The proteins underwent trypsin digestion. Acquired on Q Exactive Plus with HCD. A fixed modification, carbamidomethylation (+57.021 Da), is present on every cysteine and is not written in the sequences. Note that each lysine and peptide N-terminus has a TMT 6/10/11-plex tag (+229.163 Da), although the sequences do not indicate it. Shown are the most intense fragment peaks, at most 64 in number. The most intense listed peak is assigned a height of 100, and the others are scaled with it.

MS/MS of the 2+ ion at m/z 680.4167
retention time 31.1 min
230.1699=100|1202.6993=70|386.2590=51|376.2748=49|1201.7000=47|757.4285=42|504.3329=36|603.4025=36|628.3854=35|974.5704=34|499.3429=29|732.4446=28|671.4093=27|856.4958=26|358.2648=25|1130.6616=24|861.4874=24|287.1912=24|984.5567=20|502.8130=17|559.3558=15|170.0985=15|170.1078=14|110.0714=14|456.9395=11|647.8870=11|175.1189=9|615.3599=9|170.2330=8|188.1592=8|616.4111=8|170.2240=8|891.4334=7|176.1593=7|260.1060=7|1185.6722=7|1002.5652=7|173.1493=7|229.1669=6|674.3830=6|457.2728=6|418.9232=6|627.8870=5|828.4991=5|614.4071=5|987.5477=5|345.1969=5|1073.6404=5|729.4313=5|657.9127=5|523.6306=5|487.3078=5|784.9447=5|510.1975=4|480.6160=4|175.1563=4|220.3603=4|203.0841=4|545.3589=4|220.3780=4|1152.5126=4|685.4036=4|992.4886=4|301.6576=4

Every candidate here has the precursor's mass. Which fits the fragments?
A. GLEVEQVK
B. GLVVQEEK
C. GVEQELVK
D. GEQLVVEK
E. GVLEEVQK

E (GVLEEVQK). Matches among the b and y ions: 8 for A, 6 for B, 6 for C, 4 for D and 14 for E.

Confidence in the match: confident, 99%
Explained peaks: 376.2748 [y(1) +K] | 504.3329 [y(2) +Q] | 603.4025 [y(3) +V] | 732.4446 [y(4) +E] | 861.4874 [y(5) +E] | 974.5704 [y(6) +L] | 1073.6404 [y(7) +V] | 287.1912 [b(1) +G] | 386.2590 [b(2) +V] | 499.3429 [b(3) +L] | 628.3854 [b(4) +E] | 757.4285 [b(5) +E] | 856.4958 [b(6) +V] | 984.5567 [b(7) +Q] | 487.3078 [y(2)-NH3] | 358.2648 [a(2)] | 729.4313 [a(5)] | 828.4991 [a(6)] | 671.4093 [precursor-H2O 2+] | 230.1699 [cleaved tag]